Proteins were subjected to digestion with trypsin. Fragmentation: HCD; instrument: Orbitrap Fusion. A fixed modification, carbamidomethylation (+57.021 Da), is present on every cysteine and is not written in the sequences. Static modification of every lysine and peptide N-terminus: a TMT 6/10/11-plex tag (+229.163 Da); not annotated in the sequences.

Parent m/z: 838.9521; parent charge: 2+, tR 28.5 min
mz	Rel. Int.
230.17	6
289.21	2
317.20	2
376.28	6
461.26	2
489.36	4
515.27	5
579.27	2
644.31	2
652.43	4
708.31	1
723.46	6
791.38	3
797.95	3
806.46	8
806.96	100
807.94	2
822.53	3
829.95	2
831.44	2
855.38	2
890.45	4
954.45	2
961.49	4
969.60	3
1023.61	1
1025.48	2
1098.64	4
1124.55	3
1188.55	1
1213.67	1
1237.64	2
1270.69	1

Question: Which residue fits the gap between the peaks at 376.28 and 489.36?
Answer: The step is 113.08; leucine or isoleucine (L/I) has residue mass 113.08 and matches it.

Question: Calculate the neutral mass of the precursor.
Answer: The value is 1675.890 Da, the product of (m/z − 1.00728) and 2.

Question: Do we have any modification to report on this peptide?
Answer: Yes. To be listed: oxidation on M2.

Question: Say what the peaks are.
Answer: 376.28 [y1], 489.36 [y2], 652.43 [y3], 723.46 [y4], 822.53 [y5], 969.60 [y6], 1098.64 [y7], 1213.67 [y8], 317.20 [b1], 579.27 [b3], 708.31 [b4], 855.38 [b5], 954.45 [b6], 1025.48 [b7], 1188.55 [b8], 515.27 [b3-CH4SO], 644.31 [b4-CH4SO], 791.38 [b5-CH4SO], 890.45 [b6-CH4SO], 961.49 [b7-CH4SO], 1124.55 [b8-CH4SO], 1237.64 [b9-CH4SO], 289.21 [a1], 806.96 [precursor-CH4SO++], 829.95 [precursor-H2O++], 230.17 [intact tag]

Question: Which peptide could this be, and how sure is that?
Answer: SM[+15.9949]DEFVAYLK, 99%

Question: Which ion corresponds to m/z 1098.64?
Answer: That peak, m/z 1098.64, is y7: the last 7 residues (EFVAYLK), charge 1+.